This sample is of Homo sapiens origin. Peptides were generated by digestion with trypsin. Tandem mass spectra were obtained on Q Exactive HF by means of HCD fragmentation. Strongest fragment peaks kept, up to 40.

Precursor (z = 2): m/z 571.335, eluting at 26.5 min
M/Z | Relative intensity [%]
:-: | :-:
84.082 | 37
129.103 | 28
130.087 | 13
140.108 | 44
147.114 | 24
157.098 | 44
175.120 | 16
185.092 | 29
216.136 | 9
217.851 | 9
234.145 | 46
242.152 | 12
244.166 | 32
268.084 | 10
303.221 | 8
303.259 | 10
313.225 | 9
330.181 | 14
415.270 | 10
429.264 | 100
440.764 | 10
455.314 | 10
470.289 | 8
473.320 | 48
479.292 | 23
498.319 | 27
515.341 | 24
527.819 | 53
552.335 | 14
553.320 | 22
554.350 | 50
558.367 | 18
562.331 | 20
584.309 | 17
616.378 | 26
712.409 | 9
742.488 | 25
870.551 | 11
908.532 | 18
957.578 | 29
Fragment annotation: 147.11: y(1) +K, 234.15: y(2) +S, 558.37: y(5) +KPV, 742.49: y(6) +K[Propionyl], 870.55: y(7) +Q, 957.58: y(8) +S, 479.29: y(8)++, 527.82: y(9)++ +P, 185.09: b(2) +SP, 584.31: b(5) +SQK[Propionyl], 712.41: b(6) +K, 908.53: b(8) +PV, 129.10: y(1)-H2O, 130.09: y(1)-NH3, 216.14: y(2)-H2O, 470.29: y(8)-H2O++, 157.10: a(2), 562.33: parent-H2O++, 313.23: int(K[Propionyl]K), 84.08: imm K-NH3
Top candidate: SPSQK[Propionyl]KPVSK - probable, 90%
Monoisotopic mass: 1140.6503 Da | Backbone bonds with an ion: 8 of 9